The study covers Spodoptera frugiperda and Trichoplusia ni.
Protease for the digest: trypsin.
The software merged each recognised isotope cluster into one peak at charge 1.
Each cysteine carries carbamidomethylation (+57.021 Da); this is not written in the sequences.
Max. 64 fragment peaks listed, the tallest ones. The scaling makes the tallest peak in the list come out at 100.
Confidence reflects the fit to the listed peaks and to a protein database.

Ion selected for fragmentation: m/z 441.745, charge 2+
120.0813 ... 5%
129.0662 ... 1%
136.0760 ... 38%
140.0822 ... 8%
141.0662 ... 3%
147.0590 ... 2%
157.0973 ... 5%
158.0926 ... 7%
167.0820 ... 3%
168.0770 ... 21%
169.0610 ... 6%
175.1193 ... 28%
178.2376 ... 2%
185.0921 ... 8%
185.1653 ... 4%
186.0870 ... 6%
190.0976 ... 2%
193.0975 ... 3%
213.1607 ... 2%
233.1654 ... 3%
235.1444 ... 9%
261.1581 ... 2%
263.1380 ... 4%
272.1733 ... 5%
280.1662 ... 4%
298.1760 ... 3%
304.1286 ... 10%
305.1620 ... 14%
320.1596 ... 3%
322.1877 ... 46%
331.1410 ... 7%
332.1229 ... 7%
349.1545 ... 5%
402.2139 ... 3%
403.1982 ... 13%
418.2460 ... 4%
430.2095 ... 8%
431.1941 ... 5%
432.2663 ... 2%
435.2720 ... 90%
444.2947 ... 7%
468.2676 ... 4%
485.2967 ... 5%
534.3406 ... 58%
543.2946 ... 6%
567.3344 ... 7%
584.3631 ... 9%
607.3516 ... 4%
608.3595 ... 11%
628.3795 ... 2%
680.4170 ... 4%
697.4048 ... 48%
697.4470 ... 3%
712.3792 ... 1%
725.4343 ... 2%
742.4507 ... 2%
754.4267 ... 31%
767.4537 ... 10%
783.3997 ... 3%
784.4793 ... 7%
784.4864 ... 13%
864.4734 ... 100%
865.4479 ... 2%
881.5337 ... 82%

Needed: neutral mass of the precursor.
M = (m/z − 1.00728) × 2 = 881.475 Da.

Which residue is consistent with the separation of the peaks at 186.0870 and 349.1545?
The residue mass of tyrosine (Y) is 163.0633, which matches the gap of 163.0675.

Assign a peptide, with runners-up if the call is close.
* QGYVIFR	very high, 99%

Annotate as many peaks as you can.
F immonium 120.0813
Y immonium 136.0760
a2 158.0926
b2-H2O 168.0770
b2-NH3 169.0610
y1 175.1193
internal-VI-CO 185.1653
b2 186.0870
internal-VI 213.1607
internal-IF-CO 233.1654
internal-YV-CO 235.1444
internal-IF 261.1581
internal-YV 263.1380
y2-NH3 305.1620
internal-GYV 320.1596
y2 322.1877
b3-H2O 331.1410
b3-NH3 332.1229
b3 349.1545
y3-NH3 418.2460
b4-H2O 430.2095
b4-NH3 431.1941
y3 435.2720
y4 534.3406
b5-H2O 543.2946
y5 697.4048
y6 754.4267

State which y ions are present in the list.
y1, y2, y3, y4, y5 and y6.

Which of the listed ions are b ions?
b2 and b3.

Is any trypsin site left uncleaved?
Zero missed sites.

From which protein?
Ribosomal protein L15 (LOC113505787, A0A7E5WU94, Trichoplusia ni), residues 57 to 63.